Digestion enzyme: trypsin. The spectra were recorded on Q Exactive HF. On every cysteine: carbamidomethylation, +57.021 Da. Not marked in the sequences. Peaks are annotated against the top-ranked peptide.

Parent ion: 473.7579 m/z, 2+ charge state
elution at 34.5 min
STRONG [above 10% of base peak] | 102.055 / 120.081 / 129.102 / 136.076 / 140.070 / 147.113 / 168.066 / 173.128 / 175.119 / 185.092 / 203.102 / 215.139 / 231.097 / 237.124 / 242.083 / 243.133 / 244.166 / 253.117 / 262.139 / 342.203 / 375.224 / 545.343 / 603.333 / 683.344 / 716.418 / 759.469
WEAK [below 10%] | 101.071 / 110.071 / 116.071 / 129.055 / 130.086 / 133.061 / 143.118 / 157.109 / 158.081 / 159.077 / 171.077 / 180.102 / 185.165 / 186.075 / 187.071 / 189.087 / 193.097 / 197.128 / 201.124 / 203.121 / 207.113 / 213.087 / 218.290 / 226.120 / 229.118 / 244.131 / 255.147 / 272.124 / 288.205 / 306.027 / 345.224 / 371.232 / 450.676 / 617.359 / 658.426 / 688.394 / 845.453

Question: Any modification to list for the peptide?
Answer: No.

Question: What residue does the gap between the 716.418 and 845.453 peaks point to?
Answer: A residue mass of 129.043, that of glutamate (E), matches the observed gap of 129.035.

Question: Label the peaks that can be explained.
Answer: {"147.113": "y1 +K", "262.139": "y2 +D", "375.224": "y3 +L", "603.333": "y5 +EV", "716.418": "y6 +L", "845.453": "y7 +E", "231.097": "b2 +TE", "129.102": "y1-H2O", "130.086": "y1-NH3", "244.131": "y2-H2O", "213.087": "b2-H2O", "203.102": "a2", "201.124": "int(EV-CO)", "215.139": "int(EL-CO)", "229.118": "int(EV)", "243.133": "int(EL)", "342.203": "int(LEV)", "102.055": "imm E"}

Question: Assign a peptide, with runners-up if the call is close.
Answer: TELEVLDK 99%
Looks chimeric with: STTITVGLR, charge 2, m/z 474.28; its peaks: y1 175.119, b2 189.087, y2 288.205, y3 345.224, y5 545.343, y6 658.426, y7 759.469